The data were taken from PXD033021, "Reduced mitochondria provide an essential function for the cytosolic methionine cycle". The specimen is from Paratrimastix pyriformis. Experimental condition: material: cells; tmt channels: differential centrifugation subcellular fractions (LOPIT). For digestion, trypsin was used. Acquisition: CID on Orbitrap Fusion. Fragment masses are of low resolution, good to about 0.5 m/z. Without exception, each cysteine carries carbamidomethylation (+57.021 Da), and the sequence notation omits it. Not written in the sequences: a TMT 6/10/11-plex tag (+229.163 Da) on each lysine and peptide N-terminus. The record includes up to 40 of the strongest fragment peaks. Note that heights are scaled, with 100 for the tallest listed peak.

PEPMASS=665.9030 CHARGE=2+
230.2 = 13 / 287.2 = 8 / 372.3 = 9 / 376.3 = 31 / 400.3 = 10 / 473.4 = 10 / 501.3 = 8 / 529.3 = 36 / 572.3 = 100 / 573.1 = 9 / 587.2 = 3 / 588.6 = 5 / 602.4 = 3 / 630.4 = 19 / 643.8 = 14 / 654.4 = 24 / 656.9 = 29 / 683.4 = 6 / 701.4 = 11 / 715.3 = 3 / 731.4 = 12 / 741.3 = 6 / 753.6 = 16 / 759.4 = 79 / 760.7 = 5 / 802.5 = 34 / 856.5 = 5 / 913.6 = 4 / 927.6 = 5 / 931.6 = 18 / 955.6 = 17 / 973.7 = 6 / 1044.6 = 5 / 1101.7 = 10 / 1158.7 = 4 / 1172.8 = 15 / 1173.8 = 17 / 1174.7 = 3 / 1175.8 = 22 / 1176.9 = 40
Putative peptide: GLQ(deam)TEPVK
Match confidence: firm
Mods: deamidation on Q3 | Formula: C54[13C]8H105N11[15N]2O18 | Theoretical neutral mass: 1329.7910 Da | Precursor error: +0.4 ppm | Explained intensity: 69% | Backbone bonds with an ion: 7 of 7 | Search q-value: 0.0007 | From protein: Saposin B-type domain-containing protein (PAPYR_2130, A0ABQ8UW07) | Protein positions: 199-206 | Organism: Paratrimastix pyriformis
Matched peaks:
230.2 = 13 none / 287.2 = 8 b1+ / 372.3 = 9 a2+ / 376.3 = 31 y1+ / 400.3 = 10 b2+ / 473.4 = 10 none / 501.3 = 8 a3+ / 529.3 = 36 b3+ / 572.3 = 100 y3+ / 573.1 = 9 y3+ M+1 / 587.2 = 3 none / 588.6 = 5 none / 602.4 = 3 a4+ / 630.4 = 19 b4+ / 643.8 = 14 none / 654.4 = 24 none / 656.9 = 29 p-H2O++ / 683.4 = 6 y4-H2O+ / 701.4 = 11 y4+ / 715.3 = 3 none / 731.4 = 12 a5+ / 741.3 = 6 b5-H2O+ / 753.6 = 16 none / 759.4 = 79 b5+ / 760.7 = 5 none / 802.5 = 34 y5+ / 856.5 = 5 b6+ / 913.6 = 4 y6-H2O+ / 927.6 = 5 a7+ / 931.6 = 18 y6+ / 955.6 = 17 b7+ / 973.7 = 6 none / 1044.6 = 5 y7+ / 1101.7 = 10 none / 1158.7 = 4 none / 1172.8 = 15 none / 1173.8 = 17 none / 1174.7 = 3 none / 1175.8 = 22 none / 1176.9 = 40 none